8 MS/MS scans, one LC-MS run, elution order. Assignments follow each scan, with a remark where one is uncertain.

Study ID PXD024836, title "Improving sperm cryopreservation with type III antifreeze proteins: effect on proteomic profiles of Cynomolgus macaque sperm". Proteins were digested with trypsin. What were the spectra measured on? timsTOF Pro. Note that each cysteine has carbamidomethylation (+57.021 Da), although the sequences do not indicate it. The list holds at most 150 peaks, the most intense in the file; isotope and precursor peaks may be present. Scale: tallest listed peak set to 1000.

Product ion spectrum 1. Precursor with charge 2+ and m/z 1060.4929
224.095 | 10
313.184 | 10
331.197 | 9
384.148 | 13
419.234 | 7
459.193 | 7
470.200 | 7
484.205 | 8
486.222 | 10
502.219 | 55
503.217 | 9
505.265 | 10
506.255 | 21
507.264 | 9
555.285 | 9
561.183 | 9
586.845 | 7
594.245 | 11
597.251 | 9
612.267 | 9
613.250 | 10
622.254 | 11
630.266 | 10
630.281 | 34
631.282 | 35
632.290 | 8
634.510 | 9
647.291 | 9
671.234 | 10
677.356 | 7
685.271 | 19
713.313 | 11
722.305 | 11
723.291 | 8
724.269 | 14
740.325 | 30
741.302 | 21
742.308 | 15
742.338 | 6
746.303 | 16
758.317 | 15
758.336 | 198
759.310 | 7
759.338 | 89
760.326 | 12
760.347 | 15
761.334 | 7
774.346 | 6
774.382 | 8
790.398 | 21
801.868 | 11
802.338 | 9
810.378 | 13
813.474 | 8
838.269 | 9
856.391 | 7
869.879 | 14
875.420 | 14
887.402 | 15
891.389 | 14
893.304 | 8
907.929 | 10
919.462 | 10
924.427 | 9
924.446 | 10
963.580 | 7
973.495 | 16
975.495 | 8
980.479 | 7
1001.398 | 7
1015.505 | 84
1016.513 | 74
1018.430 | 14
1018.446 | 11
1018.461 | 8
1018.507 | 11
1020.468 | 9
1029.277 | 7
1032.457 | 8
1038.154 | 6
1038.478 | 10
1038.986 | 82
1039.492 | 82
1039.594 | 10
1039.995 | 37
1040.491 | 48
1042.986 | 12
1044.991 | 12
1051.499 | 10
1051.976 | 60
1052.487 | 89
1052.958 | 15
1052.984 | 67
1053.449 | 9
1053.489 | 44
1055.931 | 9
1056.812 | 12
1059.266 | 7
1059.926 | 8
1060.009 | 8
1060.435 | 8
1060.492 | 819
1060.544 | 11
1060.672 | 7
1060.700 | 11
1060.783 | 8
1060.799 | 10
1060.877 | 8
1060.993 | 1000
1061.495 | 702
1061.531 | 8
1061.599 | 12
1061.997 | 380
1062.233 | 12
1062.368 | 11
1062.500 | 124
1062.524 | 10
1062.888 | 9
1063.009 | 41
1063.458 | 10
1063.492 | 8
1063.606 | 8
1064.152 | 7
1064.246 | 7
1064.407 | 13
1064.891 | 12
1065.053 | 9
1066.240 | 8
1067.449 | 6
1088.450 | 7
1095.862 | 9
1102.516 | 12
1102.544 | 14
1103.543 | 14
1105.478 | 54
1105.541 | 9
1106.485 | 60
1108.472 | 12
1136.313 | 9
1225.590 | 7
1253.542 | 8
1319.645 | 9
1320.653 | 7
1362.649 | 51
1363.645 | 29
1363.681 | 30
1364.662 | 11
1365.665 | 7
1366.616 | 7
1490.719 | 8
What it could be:
1. GSQTQQQPYSPQNK[Carbamyl]SSPSK (prob. 0.80)
Peak assignments:
y3-H2O: 313.18
y3: 331.20
b5-H2O: 484.21
b5: 502.22
y5: 505.27
b6-H2O: 612.27
b6-NH3: 613.25
b6: 630.28
b7-H2O: 740.33
b7-NH3: 741.30
b7-NH3 isotope: 742.31
b7: 758.34
b7 isotope: 759.34
b7 2nd isotope: 760.35
y7: 790.40
y16++: 924.45
y9: 1015.51
y9 isotope: 1016.51
b9: 1018.46
prec-H2O++: 1051.50
prec-NH3++: 1051.98
prec-NH3++ isotope: 1052.49
prec-NH3++ 2nd isotope: 1052.98
prec-NH3++ 3rd isotope: 1053.49
prec++: 1060.49
b10-NH3: 1088.45
y10: 1102.54
y10 isotope: 1103.54
b10: 1105.48
b10 isotope: 1106.49
y12: 1362.65
y12 isotope: 1363.65
y13: 1490.72

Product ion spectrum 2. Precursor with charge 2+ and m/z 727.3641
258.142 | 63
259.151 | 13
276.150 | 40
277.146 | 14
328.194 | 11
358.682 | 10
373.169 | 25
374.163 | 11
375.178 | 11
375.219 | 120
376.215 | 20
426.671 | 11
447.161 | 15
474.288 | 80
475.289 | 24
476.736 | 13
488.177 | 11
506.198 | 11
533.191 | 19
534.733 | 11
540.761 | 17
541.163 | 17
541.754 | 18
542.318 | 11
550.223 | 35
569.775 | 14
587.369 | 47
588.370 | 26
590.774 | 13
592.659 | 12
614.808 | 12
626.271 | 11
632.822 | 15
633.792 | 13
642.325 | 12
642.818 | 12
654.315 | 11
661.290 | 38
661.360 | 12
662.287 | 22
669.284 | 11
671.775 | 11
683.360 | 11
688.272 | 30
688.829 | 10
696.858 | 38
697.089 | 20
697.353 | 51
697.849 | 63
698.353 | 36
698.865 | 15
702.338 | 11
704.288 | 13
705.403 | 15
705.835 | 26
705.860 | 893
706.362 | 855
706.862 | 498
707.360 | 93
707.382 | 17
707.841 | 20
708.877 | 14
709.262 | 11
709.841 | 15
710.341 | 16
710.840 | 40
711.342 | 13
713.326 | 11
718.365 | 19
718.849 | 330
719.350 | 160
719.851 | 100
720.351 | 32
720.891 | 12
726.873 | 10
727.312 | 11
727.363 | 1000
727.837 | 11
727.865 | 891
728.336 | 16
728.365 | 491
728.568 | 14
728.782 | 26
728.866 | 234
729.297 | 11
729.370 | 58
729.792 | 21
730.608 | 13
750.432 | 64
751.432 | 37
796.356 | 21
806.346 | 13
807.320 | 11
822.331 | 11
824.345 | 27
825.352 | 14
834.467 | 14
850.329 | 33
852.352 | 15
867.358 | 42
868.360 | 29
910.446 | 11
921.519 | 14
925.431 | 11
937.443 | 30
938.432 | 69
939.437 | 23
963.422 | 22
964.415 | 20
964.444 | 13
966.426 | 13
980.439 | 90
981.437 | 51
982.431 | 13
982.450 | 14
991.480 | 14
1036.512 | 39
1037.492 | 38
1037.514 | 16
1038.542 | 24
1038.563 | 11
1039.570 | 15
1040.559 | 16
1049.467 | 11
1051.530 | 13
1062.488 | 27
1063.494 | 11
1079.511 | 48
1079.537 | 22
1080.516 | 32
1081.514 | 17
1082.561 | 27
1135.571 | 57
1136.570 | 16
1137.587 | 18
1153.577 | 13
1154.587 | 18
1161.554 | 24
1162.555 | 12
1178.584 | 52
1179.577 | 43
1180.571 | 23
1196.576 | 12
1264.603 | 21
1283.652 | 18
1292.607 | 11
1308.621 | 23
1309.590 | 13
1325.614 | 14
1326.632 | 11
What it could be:
1. KEDCK[Carbamyl]YIVVEK (prob. 0.70)
2. K[Carbamyl]EDCKYIVVEK (prob. 0.20)
Localization is not certain.
Peak assignments (top candidate):
b2: 258.14
y2: 276.15
b3: 373.17
y3: 375.22
internal DCK[Carbamyl]: 447.16
y4: 474.29
internal YIVV: 475.29
b4: 533.19
y5: 587.37
y5 isotope: 588.37
b10++: 654.32
b5: 704.29
prec-H2O++: 718.37
prec-NH3++: 718.85
prec-NH3++ isotope: 719.35
prec-NH3++ 2nd isotope: 719.85
prec-NH3++ 3rd isotope: 720.35
prec++: 727.36
prec++ isotope: 727.87
prec++ 2nd isotope: 728.37
prec++ 3rd isotope: 728.87
y6: 750.43
y6 isotope: 751.43
b6-NH3: 850.33
b6: 867.36
b6 isotope: 868.36
y7: 921.52
b7-NH3: 963.42
b7: 980.44
b7 isotope: 981.44
b8-NH3: 1062.49
b8-NH3 isotope: 1063.49
b8: 1079.51
b8 isotope: 1080.52
b8 2nd isotope: 1081.51
b9-NH3: 1161.55
b9-NH3 isotope: 1162.56
b9: 1178.58
b9 isotope: 1179.58
b9 2nd isotope: 1180.57
y9: 1196.58
y10-NH3: 1308.62
y10: 1325.61

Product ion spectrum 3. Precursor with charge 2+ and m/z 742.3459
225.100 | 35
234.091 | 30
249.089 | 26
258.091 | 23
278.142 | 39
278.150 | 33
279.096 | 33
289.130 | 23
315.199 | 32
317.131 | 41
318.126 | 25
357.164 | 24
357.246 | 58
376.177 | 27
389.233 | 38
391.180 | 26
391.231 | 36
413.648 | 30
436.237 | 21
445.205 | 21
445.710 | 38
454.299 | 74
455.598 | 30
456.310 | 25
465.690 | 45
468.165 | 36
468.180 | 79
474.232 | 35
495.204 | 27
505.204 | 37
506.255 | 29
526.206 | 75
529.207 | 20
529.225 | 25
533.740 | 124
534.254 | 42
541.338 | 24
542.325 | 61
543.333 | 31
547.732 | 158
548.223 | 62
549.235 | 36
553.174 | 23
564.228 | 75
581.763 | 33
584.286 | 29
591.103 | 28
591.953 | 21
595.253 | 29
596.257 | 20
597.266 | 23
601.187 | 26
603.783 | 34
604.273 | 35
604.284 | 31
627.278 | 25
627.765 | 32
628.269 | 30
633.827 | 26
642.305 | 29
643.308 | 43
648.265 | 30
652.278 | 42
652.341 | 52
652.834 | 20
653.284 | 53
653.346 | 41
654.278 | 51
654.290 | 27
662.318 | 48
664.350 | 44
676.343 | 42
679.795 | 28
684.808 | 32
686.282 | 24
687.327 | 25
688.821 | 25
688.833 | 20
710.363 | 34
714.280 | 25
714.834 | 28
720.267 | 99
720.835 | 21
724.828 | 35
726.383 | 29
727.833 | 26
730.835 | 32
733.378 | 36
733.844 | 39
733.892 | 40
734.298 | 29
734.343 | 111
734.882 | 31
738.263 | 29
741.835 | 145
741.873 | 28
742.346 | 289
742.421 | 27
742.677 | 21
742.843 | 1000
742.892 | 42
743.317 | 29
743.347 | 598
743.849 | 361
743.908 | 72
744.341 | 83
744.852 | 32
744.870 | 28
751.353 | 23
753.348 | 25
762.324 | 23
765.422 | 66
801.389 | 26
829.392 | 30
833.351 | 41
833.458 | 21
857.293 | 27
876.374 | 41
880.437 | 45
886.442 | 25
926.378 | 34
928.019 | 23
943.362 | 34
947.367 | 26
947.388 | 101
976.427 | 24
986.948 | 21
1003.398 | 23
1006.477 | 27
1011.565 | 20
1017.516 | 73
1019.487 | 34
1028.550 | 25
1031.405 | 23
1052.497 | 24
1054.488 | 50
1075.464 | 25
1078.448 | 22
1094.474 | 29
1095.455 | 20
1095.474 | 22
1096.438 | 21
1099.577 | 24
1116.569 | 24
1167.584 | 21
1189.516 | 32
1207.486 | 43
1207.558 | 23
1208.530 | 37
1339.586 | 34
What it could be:
1. CGVLECSHSPPLK (prob. 0.40)
Peak assignments:
a3: 289.13
b3: 317.13
y3: 357.25
y4: 454.30
y5: 541.34
b10++: 564.23
y10++: 584.29
y11++: 633.83
prec-NH3++: 733.84
prec++: 742.35
y7: 765.42
b8: 943.36
y9: 1054.49
y10: 1167.58

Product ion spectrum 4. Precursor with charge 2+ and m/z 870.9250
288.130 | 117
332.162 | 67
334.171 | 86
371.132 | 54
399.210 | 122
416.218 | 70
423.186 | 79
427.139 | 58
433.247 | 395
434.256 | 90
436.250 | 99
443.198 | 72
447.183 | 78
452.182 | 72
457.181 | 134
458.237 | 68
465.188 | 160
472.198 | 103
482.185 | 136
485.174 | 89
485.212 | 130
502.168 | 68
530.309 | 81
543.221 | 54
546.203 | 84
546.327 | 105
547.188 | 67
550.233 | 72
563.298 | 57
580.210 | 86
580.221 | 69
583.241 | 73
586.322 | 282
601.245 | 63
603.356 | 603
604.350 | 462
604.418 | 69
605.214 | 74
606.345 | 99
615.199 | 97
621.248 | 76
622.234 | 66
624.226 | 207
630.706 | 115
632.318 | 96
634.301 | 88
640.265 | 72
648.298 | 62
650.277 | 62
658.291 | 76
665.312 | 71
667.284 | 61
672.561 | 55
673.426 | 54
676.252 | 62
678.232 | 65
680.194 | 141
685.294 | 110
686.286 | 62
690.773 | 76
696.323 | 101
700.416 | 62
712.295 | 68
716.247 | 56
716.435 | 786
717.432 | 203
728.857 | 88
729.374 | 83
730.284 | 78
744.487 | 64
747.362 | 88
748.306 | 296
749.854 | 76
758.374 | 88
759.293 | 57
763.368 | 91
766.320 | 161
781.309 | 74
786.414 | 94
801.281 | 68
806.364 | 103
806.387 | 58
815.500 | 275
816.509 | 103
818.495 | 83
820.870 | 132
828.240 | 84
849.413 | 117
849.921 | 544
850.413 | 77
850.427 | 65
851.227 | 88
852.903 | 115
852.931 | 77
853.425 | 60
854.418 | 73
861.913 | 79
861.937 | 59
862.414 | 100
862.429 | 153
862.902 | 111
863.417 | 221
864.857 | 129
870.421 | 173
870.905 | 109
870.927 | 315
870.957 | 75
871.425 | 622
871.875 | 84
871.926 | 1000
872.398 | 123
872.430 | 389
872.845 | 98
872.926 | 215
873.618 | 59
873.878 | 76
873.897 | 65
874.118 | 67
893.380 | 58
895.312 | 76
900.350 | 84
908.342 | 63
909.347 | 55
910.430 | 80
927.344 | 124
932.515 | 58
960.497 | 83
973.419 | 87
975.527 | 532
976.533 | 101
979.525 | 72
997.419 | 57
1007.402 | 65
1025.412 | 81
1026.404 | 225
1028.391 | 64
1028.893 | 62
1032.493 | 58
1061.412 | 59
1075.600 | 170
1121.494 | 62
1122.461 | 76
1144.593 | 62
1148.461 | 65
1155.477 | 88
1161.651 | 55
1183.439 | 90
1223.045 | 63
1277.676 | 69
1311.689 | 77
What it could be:
1. FTTDDSVCVLGISK[Carbamyl]R (prob. 0.90)
Peak assignments:
b3-H2O: 332.16
y3-NH3: 416.22
y3: 433.25
b4-H2O: 447.18
b4: 465.19
y4: 546.33
b5: 580.22
y5-NH3: 586.32
y5: 603.36
y6: 716.44
b7-H2O: 748.31
b7: 766.32
y7: 815.50
y7 isotope: 816.51
prec-H2O++: 861.91
prec-NH3++: 862.41
prec++: 870.93
prec++ isotope: 871.43
prec++ 2nd isotope: 871.93
prec++ 3rd isotope: 872.43
b8-H2O: 908.34
b8-H2O isotope: 909.35
y8: 975.53
y8 isotope: 976.53
a9: 997.42
b9-H2O: 1007.40
b9: 1025.41
y10-NH3: 1144.59

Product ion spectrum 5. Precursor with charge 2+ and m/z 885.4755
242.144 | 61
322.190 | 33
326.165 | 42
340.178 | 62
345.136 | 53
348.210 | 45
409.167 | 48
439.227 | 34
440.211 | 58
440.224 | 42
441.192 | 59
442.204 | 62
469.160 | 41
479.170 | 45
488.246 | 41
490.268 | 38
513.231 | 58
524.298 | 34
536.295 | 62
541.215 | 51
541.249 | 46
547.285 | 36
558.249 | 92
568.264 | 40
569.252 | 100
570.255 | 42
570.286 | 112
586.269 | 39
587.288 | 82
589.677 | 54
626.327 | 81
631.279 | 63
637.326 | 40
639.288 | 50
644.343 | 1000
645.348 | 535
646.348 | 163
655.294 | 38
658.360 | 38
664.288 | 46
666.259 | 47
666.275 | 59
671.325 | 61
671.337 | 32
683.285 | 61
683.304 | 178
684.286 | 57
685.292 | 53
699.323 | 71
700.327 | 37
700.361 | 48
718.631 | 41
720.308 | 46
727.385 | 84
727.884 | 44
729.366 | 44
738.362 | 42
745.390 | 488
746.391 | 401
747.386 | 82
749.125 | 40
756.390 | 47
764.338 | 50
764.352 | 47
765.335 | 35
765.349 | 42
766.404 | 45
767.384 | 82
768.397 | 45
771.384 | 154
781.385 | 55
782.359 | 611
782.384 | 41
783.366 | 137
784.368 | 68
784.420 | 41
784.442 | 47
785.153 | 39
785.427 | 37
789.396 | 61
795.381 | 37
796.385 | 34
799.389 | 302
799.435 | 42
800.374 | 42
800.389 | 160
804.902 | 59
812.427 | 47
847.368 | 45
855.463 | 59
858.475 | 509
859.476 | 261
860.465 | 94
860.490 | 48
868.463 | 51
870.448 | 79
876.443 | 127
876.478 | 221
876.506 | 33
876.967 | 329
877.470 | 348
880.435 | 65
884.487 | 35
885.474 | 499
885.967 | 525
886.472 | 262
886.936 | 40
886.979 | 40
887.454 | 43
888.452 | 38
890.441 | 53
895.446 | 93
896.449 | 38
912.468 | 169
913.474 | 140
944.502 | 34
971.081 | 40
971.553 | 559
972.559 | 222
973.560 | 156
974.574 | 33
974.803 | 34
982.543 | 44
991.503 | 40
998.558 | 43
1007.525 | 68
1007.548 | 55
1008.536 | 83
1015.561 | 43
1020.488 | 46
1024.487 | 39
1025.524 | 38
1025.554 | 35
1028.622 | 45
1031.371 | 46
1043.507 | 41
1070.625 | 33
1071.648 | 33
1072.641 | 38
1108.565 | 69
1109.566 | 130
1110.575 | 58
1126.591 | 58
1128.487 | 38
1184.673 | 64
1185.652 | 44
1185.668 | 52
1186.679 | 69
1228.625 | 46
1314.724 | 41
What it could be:
1. QLTNENVILTPGPAFR (prob. 0.90)
Peak assignments:
b2: 242.14
b3-NH3: 326.17
internal TNE: 345.14
b4-H2O: 439.23
b4-NH3: 440.21
y4: 490.27
y5: 547.29
b5-H2O: 568.26
b5-NH3: 569.25
b5-NH3 isotope: 570.26
b5: 586.27
y6: 644.34
y6 isotope: 645.35
y6 2nd isotope: 646.35
b6-NH3: 683.29
y7-H2O: 727.39
y7: 745.39
y7 isotope: 746.39
y14-NH3++: 756.39
b7-H2O: 781.39
b7-NH3: 782.36
b7-H2O isotope: 782.38
b7-NH3 isotope: 783.37
b7-NH3 2nd isotope: 784.37
b7: 799.39
b7 isotope: 800.39
y15-H2O++: 812.43
y8: 858.48
y8 isotope: 859.48
prec-H2O++: 876.48
prec-NH3++: 876.97
prec-NH3++ isotope: 877.47
prec++: 885.47
b8-NH3: 895.45
b8-NH3 isotope: 896.45
b8: 912.47
b8 isotope: 913.47
y9: 971.55
y9 isotope: 972.56
y9 2nd isotope: 973.56
b9-H2O: 1007.55
b9-NH3: 1008.54
b9: 1025.55
y10: 1070.63
b10-NH3: 1109.57
b10-NH3 isotope: 1110.58
b10: 1126.59
y11: 1184.67
y11 isotope: 1185.67
y11 2nd isotope: 1186.68

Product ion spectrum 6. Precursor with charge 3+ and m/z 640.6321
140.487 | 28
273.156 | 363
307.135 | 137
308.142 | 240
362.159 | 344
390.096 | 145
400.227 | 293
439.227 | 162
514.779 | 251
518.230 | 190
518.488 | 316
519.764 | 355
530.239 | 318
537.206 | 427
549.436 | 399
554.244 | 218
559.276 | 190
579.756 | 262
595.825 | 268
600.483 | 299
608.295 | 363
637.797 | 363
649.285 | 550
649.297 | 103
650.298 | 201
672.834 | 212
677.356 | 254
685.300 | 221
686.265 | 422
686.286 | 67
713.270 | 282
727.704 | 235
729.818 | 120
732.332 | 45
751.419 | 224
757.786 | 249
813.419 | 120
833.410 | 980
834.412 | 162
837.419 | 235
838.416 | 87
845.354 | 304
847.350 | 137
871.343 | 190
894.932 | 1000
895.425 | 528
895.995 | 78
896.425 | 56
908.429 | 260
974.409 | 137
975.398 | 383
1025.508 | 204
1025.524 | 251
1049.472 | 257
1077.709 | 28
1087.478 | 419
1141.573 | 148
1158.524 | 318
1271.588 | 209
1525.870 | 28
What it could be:
1. MDLSEHGFGLALLNDCK (prob. 0.80)
Peak assignments:
b11++: 579.76
y5: 649.30
y12++: 672.83
y7: 833.41
y7 isotope: 834.41
y15++: 837.42
y16++: 894.93
y16++ isotope: 895.43
b9: 974.41
b10: 1087.48
b11: 1158.52
b12: 1271.59

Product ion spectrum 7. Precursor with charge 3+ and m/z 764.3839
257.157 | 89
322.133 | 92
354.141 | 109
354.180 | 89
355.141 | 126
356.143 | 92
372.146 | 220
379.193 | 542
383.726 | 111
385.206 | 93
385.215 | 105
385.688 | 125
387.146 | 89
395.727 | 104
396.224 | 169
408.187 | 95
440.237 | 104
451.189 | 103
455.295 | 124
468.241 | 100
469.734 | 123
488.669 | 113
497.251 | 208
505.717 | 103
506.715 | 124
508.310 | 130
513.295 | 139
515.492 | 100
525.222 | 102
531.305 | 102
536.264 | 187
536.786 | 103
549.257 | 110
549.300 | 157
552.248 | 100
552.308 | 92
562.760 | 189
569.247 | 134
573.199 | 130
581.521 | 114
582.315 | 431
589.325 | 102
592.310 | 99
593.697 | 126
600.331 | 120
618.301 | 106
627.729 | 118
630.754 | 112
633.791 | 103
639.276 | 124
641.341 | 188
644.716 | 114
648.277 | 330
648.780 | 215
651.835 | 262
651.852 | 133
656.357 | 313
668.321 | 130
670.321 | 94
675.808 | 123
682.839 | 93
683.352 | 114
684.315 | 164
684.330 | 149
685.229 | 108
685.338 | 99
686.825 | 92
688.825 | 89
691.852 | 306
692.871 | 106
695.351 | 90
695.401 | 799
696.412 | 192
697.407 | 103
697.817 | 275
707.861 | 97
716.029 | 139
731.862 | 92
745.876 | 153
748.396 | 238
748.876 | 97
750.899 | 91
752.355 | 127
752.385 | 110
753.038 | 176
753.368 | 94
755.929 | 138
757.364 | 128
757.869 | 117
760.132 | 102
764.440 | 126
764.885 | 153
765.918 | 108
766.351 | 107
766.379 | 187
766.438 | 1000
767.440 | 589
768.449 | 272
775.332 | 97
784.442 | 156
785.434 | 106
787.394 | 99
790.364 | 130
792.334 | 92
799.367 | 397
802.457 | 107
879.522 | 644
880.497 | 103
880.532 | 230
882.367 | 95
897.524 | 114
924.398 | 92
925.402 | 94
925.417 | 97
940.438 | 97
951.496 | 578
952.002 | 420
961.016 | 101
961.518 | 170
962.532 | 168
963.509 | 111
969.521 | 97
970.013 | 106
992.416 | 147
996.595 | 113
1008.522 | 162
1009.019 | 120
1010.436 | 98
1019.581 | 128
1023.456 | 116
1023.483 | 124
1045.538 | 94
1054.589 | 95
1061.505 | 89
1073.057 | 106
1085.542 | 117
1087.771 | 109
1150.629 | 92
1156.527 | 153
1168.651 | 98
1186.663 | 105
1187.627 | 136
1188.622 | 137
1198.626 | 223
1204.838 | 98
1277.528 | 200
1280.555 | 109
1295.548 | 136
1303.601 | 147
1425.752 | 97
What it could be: unassigned

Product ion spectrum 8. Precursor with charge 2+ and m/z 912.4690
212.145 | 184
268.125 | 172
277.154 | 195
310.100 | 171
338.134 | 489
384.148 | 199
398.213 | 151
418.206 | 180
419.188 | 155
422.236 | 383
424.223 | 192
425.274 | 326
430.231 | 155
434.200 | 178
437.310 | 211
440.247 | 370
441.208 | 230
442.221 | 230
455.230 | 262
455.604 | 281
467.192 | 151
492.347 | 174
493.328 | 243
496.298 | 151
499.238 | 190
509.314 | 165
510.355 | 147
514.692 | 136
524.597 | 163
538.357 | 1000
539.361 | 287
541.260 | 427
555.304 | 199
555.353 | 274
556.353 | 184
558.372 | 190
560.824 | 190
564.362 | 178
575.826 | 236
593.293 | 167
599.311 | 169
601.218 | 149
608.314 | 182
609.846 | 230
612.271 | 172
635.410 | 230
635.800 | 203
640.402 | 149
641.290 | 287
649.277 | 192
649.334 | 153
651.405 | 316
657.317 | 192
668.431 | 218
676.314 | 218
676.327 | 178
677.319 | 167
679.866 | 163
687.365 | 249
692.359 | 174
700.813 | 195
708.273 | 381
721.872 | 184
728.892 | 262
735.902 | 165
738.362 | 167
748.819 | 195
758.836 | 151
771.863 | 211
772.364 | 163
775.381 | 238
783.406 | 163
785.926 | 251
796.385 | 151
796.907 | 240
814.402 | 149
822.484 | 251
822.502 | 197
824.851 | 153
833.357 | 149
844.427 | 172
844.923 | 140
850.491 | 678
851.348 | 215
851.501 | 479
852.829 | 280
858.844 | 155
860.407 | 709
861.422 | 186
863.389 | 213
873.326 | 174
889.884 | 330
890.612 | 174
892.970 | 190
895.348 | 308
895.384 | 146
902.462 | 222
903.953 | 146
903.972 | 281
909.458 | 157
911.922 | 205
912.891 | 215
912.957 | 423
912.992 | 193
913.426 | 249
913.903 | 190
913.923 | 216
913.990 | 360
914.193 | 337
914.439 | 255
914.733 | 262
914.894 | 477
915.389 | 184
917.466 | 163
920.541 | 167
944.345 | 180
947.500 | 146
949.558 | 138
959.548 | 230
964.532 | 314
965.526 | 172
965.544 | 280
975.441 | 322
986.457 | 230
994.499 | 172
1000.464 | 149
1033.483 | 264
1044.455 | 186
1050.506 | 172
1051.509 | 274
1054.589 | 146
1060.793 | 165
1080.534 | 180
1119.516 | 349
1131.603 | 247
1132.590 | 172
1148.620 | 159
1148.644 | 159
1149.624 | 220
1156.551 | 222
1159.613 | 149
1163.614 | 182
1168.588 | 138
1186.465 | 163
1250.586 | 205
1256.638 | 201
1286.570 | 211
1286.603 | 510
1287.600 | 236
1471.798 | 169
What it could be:
1. ITPLLPSQNPSPLQTSM (prob. 0.70)
Peak assignments:
y3: 338.13
b4: 425.27
b5: 538.36
b5 isotope: 539.36
b6: 635.41
y6: 676.33
a8: 822.50
b8: 850.49
b8 isotope: 851.50
y8: 860.41
prec-NH3++: 903.97
b9-NH3: 947.50
b9: 964.53
b9 isotope: 965.54
b11-NH3: 1131.60
b11: 1148.62
b11 isotope: 1149.62
y12: 1286.60
y12 isotope: 1287.60